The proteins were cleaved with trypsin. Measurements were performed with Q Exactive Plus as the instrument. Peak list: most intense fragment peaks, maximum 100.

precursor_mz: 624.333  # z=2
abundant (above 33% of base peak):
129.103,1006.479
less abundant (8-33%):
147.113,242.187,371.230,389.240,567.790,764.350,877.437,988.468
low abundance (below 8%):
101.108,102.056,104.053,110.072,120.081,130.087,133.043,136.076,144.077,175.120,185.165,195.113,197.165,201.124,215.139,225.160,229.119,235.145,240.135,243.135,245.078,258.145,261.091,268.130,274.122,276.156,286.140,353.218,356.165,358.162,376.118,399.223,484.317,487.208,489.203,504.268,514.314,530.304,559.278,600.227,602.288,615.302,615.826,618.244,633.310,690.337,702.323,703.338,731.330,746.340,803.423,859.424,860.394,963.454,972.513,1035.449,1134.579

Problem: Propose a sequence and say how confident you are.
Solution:
  IKEIMEDLEK (0.99)

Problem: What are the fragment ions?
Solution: 147.11 [y1 +K], 276.16 [y2 +E], 389.24 [y3 +L], 504.27 [y4 +D], 633.31 [y5 +E], 764.35 [y6 +M], 877.44 [y7 +I], 1006.48 [y8 +E], 1134.58 [y9 +K], 567.79 [y9^2+], 242.19 [b2 +IK], 371.23 [b3 +E], 484.32 [b4 +I], 859.42 [b7 +MED], 972.51 [b8 +L], 129.10 [y1-H2O], 130.09 [y1-NH3], 258.15 [y2-H2O], 615.30 [y5-H2O], 746.34 [y6-H2O], 988.47 [y8-H2O], 559.28 [y9-NH3^2+], 225.16 [b2-NH3], 353.22 [b3-H2O], 201.12 [internal-DL-CO], 215.14 [internal-EI-CO], 229.12 [internal-DL], 243.14 [internal-EI], 245.08 [internal-ED], 261.09 [internal-ME], 358.16 [internal-EDL], 376.12 [internal-MED], 487.21 [internal-EDLE], 489.20 [internal-IMED], 101.11 [imm(K)], 102.06 [imm(E)], 104.05 [imm(M)]

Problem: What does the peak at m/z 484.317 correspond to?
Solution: The ion at m/z 484.317 is b4, corresponding to the first 4 residues (IKEI), charge 1+.

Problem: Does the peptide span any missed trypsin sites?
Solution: Yes: after K2 (1 in all).

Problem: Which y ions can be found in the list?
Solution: y1, y2, y3, y4, y5, y6, y7, y8 and y9.

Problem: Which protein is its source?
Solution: Exported protein 3 (PF3D7_1024800, Q8IJF6), residues 835 to 844.